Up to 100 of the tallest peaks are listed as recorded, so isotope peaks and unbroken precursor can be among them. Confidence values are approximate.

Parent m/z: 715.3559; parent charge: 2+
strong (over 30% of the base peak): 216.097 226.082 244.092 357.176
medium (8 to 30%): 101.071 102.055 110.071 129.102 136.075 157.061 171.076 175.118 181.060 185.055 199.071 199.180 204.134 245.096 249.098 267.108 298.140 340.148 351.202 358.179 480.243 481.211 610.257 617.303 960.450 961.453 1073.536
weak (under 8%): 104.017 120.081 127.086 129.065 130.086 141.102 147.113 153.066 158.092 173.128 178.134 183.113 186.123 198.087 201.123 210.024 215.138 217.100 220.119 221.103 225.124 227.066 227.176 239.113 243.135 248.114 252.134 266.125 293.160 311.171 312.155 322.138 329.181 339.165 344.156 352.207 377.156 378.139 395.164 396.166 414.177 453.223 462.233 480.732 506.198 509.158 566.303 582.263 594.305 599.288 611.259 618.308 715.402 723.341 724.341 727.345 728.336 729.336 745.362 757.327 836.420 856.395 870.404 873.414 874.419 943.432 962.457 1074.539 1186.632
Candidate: NELLSQQHEFGK (0.99)
Modified residues: none | Chemical formula: C62H96N18O21 | Theoretical neutral mass: 1428.6997 Da | Precursor error: -1.7 ppm | Intensity explained: 73% | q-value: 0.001 | Protein's organism: Vicugna pacos | Measured neutral mass: 1428.697 Da
Peak annotations: {"101.071": "Imm-Q", "102.055": "Imm-E", "110.071": "Imm-H", "120.081": "Imm-F", "129.102": "y1-H2O", "130.086": "y1-NH3", "147.113": "y1", "173.128": "int LS-CO", "183.113": "int LS-H2O", "186.123": "y2-H2O", "199.180": "int LL-CO", "201.123": "int LS", "204.134": "y2", "215.138": "int EL-CO", "216.097": "a2", "217.100": "a2 isotope", "225.124": "int EL-H2O", "226.082": "b2-H2O", "227.066": "b2-NH3", "227.176": "int LL", "239.113": "int HE-CO", "243.135": "int EL", "244.092": "b2", "245.096": "b2 isotope", "249.098": "int HE-H2O", "266.125": "int QH", "267.108": "int HE", "329.181": "a3", "339.165": "b3-H2O", "340.148": "b3-NH3", "344.156": "int SQQ", "351.202": "y3", "352.207": "y3 isotope", "357.176": "b3", "358.179": "b3 isotope", "377.156": "int QHE-H2O", "395.164": "int QHE", "396.166": "int HEF-H2O", "414.177": "int HEF", "462.233": "y4-H2O", "480.243": "y4", "480.732": "y8²⁺", "481.211": "int SQQH", "599.288": "y5-H2O", "617.303": "y5", "618.308": "y5 isotope", "727.345": "y6-H2O", "728.336": "y6-NH3", "729.336": "y6-NH3 isotope", "745.362": "y6", "856.395": "y7-NH3", "873.414": "y7", "874.419": "y7 isotope", "943.432": "y8-NH3", "960.450": "y8", "961.453": "y8 isotope", "962.457": "y8 2nd isotope", "1073.536": "y9", "1074.539": "y9 isotope"}

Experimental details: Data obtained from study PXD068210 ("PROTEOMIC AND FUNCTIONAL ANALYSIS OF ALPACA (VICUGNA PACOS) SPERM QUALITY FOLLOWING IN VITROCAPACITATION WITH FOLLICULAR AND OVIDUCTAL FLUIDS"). The sample comes from Vicugna pacos. Experimental condition: material: follicular fluid; time: preovulatory (7-9 mm follicles). Enzymatic digestion was performed using trypsin. Note that the data were acquired on Q Exactive with HCD fragmentation.